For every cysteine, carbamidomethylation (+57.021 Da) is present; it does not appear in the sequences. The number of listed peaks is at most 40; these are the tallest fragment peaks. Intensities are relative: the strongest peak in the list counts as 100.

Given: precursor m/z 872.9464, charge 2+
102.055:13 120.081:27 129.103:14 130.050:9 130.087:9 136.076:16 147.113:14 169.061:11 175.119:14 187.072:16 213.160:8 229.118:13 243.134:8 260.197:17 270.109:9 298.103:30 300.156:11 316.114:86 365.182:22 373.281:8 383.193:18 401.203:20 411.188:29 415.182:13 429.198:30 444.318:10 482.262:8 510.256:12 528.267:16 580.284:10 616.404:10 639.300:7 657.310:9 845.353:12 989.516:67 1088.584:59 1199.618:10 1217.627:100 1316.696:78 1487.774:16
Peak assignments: 147.113 -> y1 +K | 260.197 -> y2 +L | 373.281 -> y3 +I | 444.318 -> y4 +A | 616.404 -> y6 +TA | 989.516 -> y9 +DEE | 1088.584 -> y10 +V | 1217.627 -> y11 +E | 1316.696 -> y12 +V | 187.072 -> b2 +EG | 316.114 -> b3 +E | 429.198 -> b4 +I | 528.267 -> b5 +V | 657.310 -> b6 +E | 129.103 -> y1-18 | 130.087 -> y1-17 | 1199.618 -> y11-18 | 169.061 -> b2-18 | 298.103 -> b3-18 | 411.188 -> b4-18 | 510.256 -> b5-18 | 639.300 -> b6-18 | 102.055 -> a1 | 401.203 -> a4 | 213.160 -> int(IV) | 229.118 -> int(VE) | 243.134 -> int(EI) | 300.156 -> int(GEI)
Proposed peptides:
  EGEIVEVDEETAAILK: confident
Calculated monoisotopic mass: 1743.8778 Da
Bond coverage: 11 of 15
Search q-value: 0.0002
Protein match: Arsenite methyltransferase (AS3MT, Q9HBK9)
Location: 296-311
Protein's organism: Homo sapiens
Precursor neutral mass: 1743.878 Da
Stretches of unproven order: E1-G2, D8-E10, T11-A12

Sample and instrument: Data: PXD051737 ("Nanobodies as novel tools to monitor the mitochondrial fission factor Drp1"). Derived from Homo sapiens. Recorded for this sample: strain: HEK293; material: cell lysate pull-down (bound fraction); extract: nanotrap immunoprecipitation. enzyme=trypsin. Note that the instrument was Q Exactive HF. These are deconvoluted peaks, so an ion of higher charge, the precursor included, can appear at its 1+ m/z.